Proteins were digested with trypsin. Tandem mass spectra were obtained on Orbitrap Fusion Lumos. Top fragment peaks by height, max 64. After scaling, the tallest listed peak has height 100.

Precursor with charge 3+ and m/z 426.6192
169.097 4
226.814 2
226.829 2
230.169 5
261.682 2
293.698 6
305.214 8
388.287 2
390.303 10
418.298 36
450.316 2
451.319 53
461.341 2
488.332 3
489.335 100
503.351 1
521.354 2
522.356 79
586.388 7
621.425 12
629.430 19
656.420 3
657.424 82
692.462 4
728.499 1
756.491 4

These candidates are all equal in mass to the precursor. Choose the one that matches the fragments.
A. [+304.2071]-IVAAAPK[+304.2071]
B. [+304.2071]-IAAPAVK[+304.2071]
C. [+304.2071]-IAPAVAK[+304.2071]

[+304.2071]-IAPAVAK[+304.2071], option C. Matched b and y ions by option: 2 for A, 5 for B and 10 for C.

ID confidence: secure, 99%
Peak identities:
| m/z | ion |
|---|---|
| 489.34 | b2 |
| 657.42 | b4 |
| 522.36 | y2 |
| 451.32 | y1 |
| 418.30 | b1 |
| 629.43 | a4 |
| 621.43 | y3 |
| 390.30 | a1 |
| 305.21 | intact tag |
| 586.39 | b3 |
| 169.10 | int. AP |
| 692.46 | y4 |
| 756.49 | b5 |
| 461.34 | a2 |
| 261.68 | y2(2+) |
| 728.50 | a5 |